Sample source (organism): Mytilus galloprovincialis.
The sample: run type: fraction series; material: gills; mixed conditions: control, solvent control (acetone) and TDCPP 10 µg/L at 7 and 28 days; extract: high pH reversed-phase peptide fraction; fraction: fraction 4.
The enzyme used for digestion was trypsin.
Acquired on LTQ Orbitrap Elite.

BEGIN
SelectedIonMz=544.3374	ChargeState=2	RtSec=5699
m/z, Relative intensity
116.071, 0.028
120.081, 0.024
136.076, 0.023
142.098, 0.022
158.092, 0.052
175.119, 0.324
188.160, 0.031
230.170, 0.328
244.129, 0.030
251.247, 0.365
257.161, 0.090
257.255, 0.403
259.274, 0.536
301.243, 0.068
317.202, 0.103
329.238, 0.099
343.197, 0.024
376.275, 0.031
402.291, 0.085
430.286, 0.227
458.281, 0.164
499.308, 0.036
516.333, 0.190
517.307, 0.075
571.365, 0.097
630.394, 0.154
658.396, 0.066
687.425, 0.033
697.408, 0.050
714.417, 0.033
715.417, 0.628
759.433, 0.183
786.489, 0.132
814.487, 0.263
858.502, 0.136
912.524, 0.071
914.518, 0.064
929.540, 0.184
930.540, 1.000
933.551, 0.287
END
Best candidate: [TMT6plex]-VEISGVVR [near certain]
Modifications: a TMT 6/10/11-plex tag on the N-terminus
Molecular formula: C45[13C]4H87N12[15N]O14
Calculated monoisotopic mass: 1086.6600 Da
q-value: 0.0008
Residues the ladder does not order: none
Labelled peaks: 175.119 [y1], 517.307 [y5], 630.394 [y6], 759.433 [y7], 329.238 [b1], 458.281 [b2], 571.365 [b3], 658.396 [b4], 715.417 [b5], 814.487 [b6], 158.092 [y1-NH3], 257.161 [y2-NH3], 697.408 [b5-H2O], 301.243 [a1], 430.286 [a2], 687.425 [a5], 786.489 [a6], 244.129 [SGV internal], 343.197 [SGVV internal], 230.170 [tag ion]